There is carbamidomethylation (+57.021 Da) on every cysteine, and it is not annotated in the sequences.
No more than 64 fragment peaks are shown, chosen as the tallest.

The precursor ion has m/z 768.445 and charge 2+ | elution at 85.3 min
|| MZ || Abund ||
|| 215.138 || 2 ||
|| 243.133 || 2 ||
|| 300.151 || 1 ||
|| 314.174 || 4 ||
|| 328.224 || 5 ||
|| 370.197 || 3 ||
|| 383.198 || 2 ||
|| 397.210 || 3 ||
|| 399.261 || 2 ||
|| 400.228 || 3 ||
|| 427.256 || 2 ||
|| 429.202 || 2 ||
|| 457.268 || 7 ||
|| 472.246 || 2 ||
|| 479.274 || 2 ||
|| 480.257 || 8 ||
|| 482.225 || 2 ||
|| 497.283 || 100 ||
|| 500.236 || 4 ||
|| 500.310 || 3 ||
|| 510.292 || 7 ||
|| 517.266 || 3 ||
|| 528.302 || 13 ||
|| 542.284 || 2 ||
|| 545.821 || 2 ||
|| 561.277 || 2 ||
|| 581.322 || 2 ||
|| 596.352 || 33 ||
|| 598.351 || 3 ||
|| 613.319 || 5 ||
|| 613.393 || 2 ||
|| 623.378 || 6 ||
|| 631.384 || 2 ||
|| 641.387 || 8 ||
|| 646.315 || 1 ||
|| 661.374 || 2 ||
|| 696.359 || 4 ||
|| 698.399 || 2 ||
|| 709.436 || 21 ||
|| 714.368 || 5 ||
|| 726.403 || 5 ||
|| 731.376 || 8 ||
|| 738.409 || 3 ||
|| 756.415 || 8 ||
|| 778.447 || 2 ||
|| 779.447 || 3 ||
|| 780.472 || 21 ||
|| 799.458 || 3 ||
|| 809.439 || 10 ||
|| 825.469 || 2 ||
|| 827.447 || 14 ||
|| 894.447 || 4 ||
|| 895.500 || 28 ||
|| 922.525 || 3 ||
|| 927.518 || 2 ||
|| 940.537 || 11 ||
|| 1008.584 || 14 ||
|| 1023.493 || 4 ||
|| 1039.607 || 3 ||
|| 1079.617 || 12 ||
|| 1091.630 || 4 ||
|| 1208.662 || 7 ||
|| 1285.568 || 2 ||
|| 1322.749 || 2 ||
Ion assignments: 400.228 -> y3 +PQR; 497.283 -> y4 +P; 596.352 -> y5 +V; 709.436 -> y6 +I; 780.472 -> y7 +A; 895.500 -> y8 +D; 1008.584 -> y9 +L; 1079.617 -> y10 +A; 1208.662 -> y11 +E; 661.374 -> y12^2 +L; 215.138 -> b2 +TL; 328.224 -> b3 +L; 457.268 -> b4 +E; 528.302 -> b5 +A; 641.387 -> b6 +L; 756.415 -> b7 +D; 827.447 -> b8 +A; 940.537 -> b9 +I; 1039.607 -> b10 +V; 479.274 -> y4-H2O; 480.257 -> y4-NH3; 510.292 -> b5-H2O; 623.378 -> b6-H2O; 738.409 -> b7-H2O; 809.439 -> b8-H2O; 922.525 -> b9-H2O; 500.310 -> a5; 613.393 -> a6; 799.458 -> a8; 243.133 -> internal-LE; 314.174 -> internal-LEA; 427.256 -> internal-LLEA; 429.202 -> internal-EALD
Candidate peptides:
#1 TLLEALDAIVPPQR | 0.99
Modifications: none; Molecular formula: C69H118N18O21; Matched intensity: 81%; Cleavages seen: 10 of 13; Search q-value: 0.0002; Precursor neutral mass: 1534.875 Da; Residues the ladder does not order: T1-L2, P12-R14

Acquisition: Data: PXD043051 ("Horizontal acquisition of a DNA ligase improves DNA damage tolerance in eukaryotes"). The biological material was derived from Adineta vaga. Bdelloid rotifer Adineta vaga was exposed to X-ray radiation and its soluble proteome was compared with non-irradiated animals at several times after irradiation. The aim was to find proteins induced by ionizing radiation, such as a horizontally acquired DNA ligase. The sample was digested using trypsin. Mass spectrometer used: timsTOF Pro.